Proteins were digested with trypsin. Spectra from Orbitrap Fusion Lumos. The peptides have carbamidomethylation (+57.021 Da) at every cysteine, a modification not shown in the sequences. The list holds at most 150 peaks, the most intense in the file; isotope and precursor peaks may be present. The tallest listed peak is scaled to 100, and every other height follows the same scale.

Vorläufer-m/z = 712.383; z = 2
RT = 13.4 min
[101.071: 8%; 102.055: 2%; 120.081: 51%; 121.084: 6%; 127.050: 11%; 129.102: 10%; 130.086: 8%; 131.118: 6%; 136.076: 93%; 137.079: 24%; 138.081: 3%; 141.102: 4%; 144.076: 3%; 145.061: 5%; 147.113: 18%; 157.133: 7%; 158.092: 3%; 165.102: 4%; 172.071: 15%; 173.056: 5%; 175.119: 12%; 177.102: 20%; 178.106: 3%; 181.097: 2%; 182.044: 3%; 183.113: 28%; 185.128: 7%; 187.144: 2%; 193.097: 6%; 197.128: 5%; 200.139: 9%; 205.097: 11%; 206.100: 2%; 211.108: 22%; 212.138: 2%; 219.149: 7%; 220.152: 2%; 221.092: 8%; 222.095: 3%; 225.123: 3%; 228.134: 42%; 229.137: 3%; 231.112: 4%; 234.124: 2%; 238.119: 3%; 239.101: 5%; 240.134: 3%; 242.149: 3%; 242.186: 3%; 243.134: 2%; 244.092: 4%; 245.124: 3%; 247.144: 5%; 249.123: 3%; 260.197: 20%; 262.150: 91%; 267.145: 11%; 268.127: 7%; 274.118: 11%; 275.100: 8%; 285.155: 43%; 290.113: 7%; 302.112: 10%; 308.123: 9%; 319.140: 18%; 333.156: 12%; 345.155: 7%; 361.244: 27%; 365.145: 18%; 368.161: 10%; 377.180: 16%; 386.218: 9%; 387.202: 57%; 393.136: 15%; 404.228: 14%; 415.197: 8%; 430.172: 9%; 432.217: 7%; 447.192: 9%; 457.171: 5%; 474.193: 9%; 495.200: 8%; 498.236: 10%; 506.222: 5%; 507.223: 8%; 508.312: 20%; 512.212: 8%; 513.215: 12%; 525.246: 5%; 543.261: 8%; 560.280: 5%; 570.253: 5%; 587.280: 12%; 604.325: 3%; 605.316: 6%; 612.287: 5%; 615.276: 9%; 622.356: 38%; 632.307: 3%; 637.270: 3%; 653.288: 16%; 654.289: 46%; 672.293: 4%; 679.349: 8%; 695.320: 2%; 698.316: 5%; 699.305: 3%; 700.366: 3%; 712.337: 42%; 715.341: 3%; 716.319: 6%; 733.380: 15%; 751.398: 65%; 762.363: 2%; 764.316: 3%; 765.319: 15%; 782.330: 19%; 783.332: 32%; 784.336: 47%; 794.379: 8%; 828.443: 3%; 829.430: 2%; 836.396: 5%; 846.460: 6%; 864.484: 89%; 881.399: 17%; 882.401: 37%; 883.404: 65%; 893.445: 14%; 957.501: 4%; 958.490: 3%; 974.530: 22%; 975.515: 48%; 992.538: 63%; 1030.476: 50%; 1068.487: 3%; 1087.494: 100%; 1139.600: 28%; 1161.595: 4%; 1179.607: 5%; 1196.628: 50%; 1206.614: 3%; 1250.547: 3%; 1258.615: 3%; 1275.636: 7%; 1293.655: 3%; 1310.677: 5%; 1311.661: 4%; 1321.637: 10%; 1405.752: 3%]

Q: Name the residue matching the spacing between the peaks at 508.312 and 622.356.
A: The residue mass of asparagine (N) is 114.043, which matches the gap of 114.044.

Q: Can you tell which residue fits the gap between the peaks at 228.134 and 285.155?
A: Gap 57.021: glycine (G), residue mass 57.021.

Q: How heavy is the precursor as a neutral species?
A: 1422.751 Da, calculated as (m/z − 1.00728) × 2.

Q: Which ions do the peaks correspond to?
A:
| m/z | ion |
|---|---|
| 147.11 | y1 +K |
| 260.20 | y2 +L |
| 361.24 | y3 +T |
| 508.31 | y4 +F |
| 622.36 | y5 +N |
| 751.40 | y6 +E |
| 864.48 | y7 +L |
| 992.54 | y8 +Q |
| 1139.60 | y9 +F |
| 1196.63 | y10 +G |
| 1310.68 | y11 +N |
| 228.13 | b2 +LN |
| 285.16 | b3 +G |
| 560.28 | b5 +FQ |
| 129.10 | y1-H2O |
| 130.09 | y1-NH3 |
| 242.19 | y2-H2O |
| 733.38 | y6-H2O |
| 974.53 | y8-H2O |
| 975.52 | y8-NH3 |
| 1179.61 | y10-NH3 |
| 1293.66 | y11-NH3 |
| 211.11 | b2-NH3 |
| 267.15 | b3-H2O |
| 268.13 | b3-NH3 |
| 415.20 | b4-NH3 |
| 543.26 | b5-NH3 |
| 200.14 | a2 |
| 319.14 | int. NGF |
| 333.16 | int. GFQ |
| 101.07 | imm Q |
| 102.06 | imm E |
| 120.08 | imm F |
| 121.08 | imm F iso1 |
| 229.14 | b2 iso1 |

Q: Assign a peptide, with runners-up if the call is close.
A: LNGFQLENFTLK (0.99)